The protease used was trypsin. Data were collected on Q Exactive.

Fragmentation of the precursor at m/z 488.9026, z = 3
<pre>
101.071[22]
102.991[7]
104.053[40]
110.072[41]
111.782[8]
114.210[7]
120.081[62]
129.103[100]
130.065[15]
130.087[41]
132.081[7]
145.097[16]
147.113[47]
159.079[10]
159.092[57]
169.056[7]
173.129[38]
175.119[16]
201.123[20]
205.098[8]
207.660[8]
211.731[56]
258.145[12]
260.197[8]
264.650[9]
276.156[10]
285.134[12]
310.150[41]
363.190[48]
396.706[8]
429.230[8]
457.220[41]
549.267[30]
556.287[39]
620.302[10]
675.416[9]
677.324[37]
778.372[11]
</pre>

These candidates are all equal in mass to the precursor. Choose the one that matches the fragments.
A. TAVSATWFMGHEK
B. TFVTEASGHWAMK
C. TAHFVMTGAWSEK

C

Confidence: 99%
Explained peaks: 147.113 is y1, 276.156 is y2, 363.190 is y3, 549.267 is y4, 620.302 is y5, 677.324 is y6, 778.372 is y7, 310.150 is b3, 457.220 is b4, 556.287 is b5, 129.103 is y1-H2O, 130.087 is y1-NH3, 258.145 is y2-H2O, 145.097 is a2, 285.134 is int HF, 104.053 is imm M, 110.072 is imm H, 120.081 is imm F, 159.092 is imm W